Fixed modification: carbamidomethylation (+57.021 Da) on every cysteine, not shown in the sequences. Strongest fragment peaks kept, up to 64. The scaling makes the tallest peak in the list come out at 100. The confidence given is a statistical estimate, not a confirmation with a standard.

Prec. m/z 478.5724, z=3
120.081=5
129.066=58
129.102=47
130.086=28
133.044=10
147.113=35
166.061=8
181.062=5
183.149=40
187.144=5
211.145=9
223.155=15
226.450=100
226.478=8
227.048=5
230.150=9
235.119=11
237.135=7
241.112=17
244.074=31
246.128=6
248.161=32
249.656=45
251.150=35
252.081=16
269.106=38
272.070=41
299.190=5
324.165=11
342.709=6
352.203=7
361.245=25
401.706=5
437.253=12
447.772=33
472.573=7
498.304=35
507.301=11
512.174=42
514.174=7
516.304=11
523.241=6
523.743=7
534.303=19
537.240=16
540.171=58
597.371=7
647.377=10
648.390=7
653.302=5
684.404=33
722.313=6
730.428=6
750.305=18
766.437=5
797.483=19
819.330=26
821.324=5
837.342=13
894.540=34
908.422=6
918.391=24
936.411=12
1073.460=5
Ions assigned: 147.113: y1, 248.161: y2, 361.245: y3, 498.304: y4, 249.656: y4^2, 597.371: y5, 299.190: y5^2, 684.404: y6, 342.709: y6^2, 797.483: y7, 894.540: y8, 447.772: y8^2, 516.304: y9^2, 272.070: b2, 540.171: b4, 750.305: b6, 837.342: b7, 936.411: b8, 1073.460: b9, 537.240: b9^2, 129.102: y1-H2O, 130.086: y1-NH3, 230.150: y2-H2O, 507.301: y9-H2O^2, 819.330: b7-H2O, 918.391: b8-H2O, 244.074: a2, 512.174: a4, 722.313: a6, 472.573: parent-H2O^3, 183.149: int(PL-CO), 211.145: int(PL), 223.155: int(HL-CO), 235.119: int(HP), 237.135: int(VH), 241.112: int(MH-CO), 251.150: int(HL), 269.106: int(MH), 324.165: int(SVH), 437.253: int(LSVH), 534.303: int(PLSVH), 133.044: immonium C(cam)
Ranked matches:
* [Gln->pyro-Glu]-QCMHPLSVHLTK (high)
Formula: C62H100N18O17S2
Monoisotopic mass: 1432.6955 Da
Error: -0.1 ppm
Explained intensity: 76%
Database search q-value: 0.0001
Taxon: Homo sapiens
Precursor neutral mass: 1432.695 Da
Residues the ladder does not order: Q1-C2

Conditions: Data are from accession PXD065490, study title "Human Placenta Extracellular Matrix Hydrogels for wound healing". Origin (species): Homo sapiens. Sample details: material: decellularized placental extracellular matrix. Proteolytic enzyme: trypsin. For these measurements the instrument was Orbitrap Exploris 480.